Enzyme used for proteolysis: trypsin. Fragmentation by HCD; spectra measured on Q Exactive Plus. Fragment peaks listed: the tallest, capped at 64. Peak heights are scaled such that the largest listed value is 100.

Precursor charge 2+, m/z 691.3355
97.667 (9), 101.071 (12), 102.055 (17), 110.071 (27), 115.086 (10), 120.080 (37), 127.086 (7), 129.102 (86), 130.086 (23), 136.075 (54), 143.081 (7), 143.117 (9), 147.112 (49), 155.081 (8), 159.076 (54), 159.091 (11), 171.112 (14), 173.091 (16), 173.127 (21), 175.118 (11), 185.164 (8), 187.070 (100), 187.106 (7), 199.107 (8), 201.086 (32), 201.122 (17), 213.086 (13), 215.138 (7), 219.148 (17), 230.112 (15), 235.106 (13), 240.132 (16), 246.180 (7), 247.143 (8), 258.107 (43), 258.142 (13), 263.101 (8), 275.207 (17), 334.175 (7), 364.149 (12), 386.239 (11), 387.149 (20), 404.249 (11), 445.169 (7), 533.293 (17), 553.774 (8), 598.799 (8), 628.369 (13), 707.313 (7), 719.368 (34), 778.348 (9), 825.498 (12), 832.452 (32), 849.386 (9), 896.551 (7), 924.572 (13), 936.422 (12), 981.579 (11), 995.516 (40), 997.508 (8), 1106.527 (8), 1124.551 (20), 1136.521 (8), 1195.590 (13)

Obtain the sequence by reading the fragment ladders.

Precursor at m/z 691.3355 and 2+, hence neutral mass 1380.656 Da.

y ions: C-terminus first, starting mass water plus a proton (19.018):
y1 147.112: +128.094 = K
y2 275.207: +128.095 = K
y3 404.249: +129.042 = E
y4 533.293: +129.044 = E
y5 719.368: +186.075 = W
y6 832.452: +113.084 = L/I
y7 995.516: +163.064 = Y
y8 1124.551: +129.035 = maybe E
y9 1195.590: +71.039 = A
Subtract the last y ion from the whole peptide (MH+): 186.07 = a gap that could be W, or A + D, or E + G

b series (read from the N-terminus; start 1.007, a proton):
b? 187.070: +186.063 = a gap that could be W, or A + D, or E + G
b? 258.107: +71.037 = A
b? 387.149: +129.042 = maybe E

Reading, N- to C-terminus: {186.063}A{129.042}YLWEEKK (unresolved stretches are given as masses). Leu and Ile weigh the same, so both are written L.

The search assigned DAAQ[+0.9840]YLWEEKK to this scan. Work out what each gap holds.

186.063: DA, 186.064 by calculation
129.042: Q[+0.9840], 129.043 by calculation
Its calculated mass is 1380.656 Da, and the precursor gives 1380.656.

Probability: 0.99
Peak identities: 147.11: y1, 275.21: y2, 404.25: y3, 533.29: y4, 719.37: y5, 832.45: y6, 995.52: y7, 1124.55: y8, 1195.59: y9, 187.07: b2, 258.11: b3, 387.15: b4, 129.10: y1-H2O, 130.09: y1-NH3, 386.24: y3-H2O, 553.77: y8-H2O++, 159.08: a2, 230.11: a3, 115.09: internal AA-CO, 143.08: internal AA, 173.09: internal AQ[+0.9840]-CO, 201.09: internal AQ[+0.9840], 240.13: internal EK-H2O, 258.14: internal EK, 364.15: internal AQ[+0.9840]Y, 445.17: internal WEE, 102.06: imm(E), 136.08: imm(Y), 159.09: imm(W)